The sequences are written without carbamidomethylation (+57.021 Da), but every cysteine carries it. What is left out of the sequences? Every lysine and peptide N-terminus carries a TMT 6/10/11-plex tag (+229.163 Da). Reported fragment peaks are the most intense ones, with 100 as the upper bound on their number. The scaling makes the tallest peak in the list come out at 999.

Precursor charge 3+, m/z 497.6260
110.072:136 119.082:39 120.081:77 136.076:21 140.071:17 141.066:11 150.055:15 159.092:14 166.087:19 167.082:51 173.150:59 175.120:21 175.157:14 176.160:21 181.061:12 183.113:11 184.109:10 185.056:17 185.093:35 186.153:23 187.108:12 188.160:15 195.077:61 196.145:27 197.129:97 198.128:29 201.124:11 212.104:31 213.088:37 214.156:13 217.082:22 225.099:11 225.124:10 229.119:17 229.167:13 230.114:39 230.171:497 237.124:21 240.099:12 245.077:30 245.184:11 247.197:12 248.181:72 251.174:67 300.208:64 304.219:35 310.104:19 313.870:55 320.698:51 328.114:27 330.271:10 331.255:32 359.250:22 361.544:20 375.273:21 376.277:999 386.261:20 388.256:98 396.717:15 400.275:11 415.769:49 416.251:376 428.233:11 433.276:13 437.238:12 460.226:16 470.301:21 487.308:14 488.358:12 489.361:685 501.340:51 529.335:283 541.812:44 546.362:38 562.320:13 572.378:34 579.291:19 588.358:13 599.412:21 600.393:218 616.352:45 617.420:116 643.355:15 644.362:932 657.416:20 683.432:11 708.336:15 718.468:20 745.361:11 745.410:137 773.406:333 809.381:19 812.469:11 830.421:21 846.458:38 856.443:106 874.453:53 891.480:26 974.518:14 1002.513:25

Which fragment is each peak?
159.092 = immonium W; 201.124 = internal LN(+0.98)-CO; 212.104 = internal TQ-H2O; 217.082 = internal N(+0.98)E-CO; 229.119 = internal LN(+0.98); 230.114 = internal TQ; 230.171 = cleaved tag; 245.077 = internal N(+0.98)E; 245.184 = y2^2; 359.250 = y1-NH3; 376.277 = y1; 388.256 = a1; 416.251 = b1; 489.361 = y2; 501.340 = a2; 529.335 = b2; 599.412 = y3-H2O; 600.393 = y3-NH3; 617.420 = y3; 644.362 = b3; 718.468 = y4; 745.410 = a4; 773.406 = b4; 846.458 = a5; 856.443 = b5-H2O; 874.453 = b5; 974.518 = a6; 1002.513 = b6

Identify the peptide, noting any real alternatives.
WLN(+0.98)ETQLK (prob. 0.99)